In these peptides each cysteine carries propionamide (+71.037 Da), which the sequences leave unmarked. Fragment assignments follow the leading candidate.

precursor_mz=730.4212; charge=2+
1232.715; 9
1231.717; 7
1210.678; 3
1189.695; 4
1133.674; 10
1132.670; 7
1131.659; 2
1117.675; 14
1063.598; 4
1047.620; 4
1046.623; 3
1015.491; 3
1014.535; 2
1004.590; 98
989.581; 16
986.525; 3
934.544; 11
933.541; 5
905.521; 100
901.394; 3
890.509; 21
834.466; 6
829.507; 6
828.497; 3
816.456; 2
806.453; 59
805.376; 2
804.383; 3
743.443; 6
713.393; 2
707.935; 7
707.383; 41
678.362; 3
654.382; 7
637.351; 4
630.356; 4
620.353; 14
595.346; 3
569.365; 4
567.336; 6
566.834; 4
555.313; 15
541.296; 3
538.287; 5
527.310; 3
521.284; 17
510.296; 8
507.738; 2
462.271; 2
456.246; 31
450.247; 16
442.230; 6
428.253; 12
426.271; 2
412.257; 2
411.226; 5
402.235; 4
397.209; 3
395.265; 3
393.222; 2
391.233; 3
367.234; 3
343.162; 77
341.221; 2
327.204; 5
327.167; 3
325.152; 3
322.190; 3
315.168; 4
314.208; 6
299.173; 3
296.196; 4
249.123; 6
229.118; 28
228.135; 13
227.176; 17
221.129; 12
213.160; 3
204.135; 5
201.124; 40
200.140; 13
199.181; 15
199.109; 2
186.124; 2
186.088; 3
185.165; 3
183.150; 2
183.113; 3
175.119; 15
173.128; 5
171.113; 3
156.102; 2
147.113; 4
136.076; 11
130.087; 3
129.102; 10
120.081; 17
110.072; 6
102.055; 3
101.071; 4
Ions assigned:
905.521  y9
1004.590  y10
343.162  b3
806.453  y8
707.383  y7
201.124  a2
456.246  b4
229.118  b2
120.081  imm F
521.284  y5
450.247  y4
555.313  b5
175.119  y1
620.353  y6
1117.675  y11
200.140  internal-LN-CO
228.135  internal-LN
428.253  a4
1232.715  y12 isotope
654.382  b6
1231.717  y12
327.204  internal-NIV
538.287  b5-NH3
637.351  b6-NH3
315.168  a3
299.173  internal-VAGA
185.165  internal-IV-CO
325.152  b3-H2O
171.113  internal-VA
213.160  internal-IV
322.190  y2
426.271  internal-NIVV
393.222  y3
341.221  internal-LNI
Top hit: DLNIVVVSVAGAFR (confident, 99%)
Modified residues: none | Protein match: Atlastin-2 (ATL2, Q8NHH9) | Protein positions: 91-104 | Organism: Homo sapiens | Observed mass: 1458.828 Da | Residues whose order the peaks leave open: D1-L2

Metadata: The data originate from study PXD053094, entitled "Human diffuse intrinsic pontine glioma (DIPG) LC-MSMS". Sample from Homo sapiens. Conditions of this sample: material: anti-Flag immunoprecipitate from whole-cell lysate; extract: Flag affinity pull-down, SDS-PAGE gel bands. Proteins were digested with trypsin. The mass spectrometer used was Q Exactive HF, with HCD as the fragmentation method.